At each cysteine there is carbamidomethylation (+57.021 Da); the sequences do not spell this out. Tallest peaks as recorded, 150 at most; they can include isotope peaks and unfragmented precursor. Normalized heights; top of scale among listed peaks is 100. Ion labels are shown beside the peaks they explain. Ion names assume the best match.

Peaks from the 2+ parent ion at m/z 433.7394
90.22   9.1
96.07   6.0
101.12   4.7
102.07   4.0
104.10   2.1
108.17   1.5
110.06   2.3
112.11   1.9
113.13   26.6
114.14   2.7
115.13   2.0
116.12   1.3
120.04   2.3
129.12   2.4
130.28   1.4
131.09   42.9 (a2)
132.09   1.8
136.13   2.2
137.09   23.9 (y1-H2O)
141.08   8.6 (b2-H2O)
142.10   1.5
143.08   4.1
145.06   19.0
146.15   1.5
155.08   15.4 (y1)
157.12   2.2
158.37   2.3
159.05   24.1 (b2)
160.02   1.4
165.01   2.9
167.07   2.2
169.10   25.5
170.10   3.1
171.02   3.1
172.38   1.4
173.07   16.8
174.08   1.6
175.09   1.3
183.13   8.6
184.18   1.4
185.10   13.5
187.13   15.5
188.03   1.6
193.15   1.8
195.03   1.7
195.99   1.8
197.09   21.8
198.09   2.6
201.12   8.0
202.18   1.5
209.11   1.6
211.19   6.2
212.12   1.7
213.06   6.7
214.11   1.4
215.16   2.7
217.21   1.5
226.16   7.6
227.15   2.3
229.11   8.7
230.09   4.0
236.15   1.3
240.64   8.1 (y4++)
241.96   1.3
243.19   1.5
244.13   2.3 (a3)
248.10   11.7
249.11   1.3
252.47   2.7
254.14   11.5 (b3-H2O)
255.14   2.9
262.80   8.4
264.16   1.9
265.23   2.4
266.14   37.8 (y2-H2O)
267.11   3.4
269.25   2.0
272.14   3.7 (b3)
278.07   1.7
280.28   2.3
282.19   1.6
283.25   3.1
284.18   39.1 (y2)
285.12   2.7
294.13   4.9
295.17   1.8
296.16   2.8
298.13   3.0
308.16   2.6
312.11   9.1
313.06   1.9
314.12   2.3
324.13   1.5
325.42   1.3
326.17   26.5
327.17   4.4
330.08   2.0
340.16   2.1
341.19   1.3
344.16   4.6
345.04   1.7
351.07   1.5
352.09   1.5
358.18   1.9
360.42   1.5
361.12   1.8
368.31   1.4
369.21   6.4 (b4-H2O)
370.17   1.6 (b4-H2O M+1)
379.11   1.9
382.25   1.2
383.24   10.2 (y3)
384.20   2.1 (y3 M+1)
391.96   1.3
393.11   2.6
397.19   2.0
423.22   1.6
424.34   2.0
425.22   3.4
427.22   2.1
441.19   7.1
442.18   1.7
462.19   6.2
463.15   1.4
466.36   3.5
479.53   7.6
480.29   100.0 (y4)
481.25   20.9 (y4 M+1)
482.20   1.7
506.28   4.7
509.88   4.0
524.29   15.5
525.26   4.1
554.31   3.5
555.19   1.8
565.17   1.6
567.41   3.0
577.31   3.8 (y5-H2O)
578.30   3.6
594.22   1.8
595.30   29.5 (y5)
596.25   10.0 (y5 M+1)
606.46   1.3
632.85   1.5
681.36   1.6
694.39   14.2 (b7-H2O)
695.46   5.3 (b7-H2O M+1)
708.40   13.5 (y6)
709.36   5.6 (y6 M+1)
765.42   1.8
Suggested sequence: GTLDPVEK[+8.0142]
Certainty: firm
Not ruled out: none
Mods: a heavy SILAC label on K8 | Elemental formula: C31[13C]6H63N7[15N]2O14 | Precursor error: +0.7 ppm | Intensity explained: 46% | Backbone bonds with an ion: 6 of 7 | Protein match: Heat shock cognate 71 kDa protein (HSPA8, P11142) | Precursor neutral mass: 865.464 Da

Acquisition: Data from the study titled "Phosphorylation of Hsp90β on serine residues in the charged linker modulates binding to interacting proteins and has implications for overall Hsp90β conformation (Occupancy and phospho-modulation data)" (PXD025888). The sample was sourced from Homo sapiens. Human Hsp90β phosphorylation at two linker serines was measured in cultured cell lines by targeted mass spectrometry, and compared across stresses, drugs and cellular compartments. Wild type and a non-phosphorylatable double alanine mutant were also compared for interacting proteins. MS instrument: Orbitrap Fusion. Fragment tolerance: 0.5 m/z.